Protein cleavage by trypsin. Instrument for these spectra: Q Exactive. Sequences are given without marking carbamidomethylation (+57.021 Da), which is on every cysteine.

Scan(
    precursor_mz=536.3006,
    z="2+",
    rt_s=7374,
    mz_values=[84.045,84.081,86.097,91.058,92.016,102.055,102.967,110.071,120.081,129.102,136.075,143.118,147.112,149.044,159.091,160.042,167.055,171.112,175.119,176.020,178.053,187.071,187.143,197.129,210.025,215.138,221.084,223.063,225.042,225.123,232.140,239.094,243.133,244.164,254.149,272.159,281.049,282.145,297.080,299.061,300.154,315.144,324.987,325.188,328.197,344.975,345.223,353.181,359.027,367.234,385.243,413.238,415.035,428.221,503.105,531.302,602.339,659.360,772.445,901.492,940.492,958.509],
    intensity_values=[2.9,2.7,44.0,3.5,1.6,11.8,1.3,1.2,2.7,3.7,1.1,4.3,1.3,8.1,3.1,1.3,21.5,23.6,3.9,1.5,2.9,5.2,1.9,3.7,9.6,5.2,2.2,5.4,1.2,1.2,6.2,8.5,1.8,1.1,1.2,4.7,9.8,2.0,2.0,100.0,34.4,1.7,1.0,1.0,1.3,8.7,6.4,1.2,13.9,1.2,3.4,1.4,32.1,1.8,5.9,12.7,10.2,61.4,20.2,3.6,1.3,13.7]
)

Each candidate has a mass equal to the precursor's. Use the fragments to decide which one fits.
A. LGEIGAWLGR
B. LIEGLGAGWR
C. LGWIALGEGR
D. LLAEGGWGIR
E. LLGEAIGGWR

A, sequence LGEIGAWLGR. b and y ion matches: 12 for A, 4 for B, 5 for C, 4 for D and 4 for E.

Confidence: near certain, 99%
Peaks accounted for:
imm E-18	84.045
imm L/I	86.097
imm E	102.055
a2	143.118
imm W	159.091
b2	171.112
y1	175.119
internal GE	187.071
internal EI-28	215.138
internal EI-18	225.123
y2	232.140
internal EI	243.133
a3	272.159
b3-18	282.145
b3	300.154
internal GAW	315.144
y3-17	328.197
y3	345.223
a4	385.243
b4	413.238
y4	531.302
y5	602.339
y6	659.360
y7	772.445
y8	901.492
y9-18	940.492
y9	958.509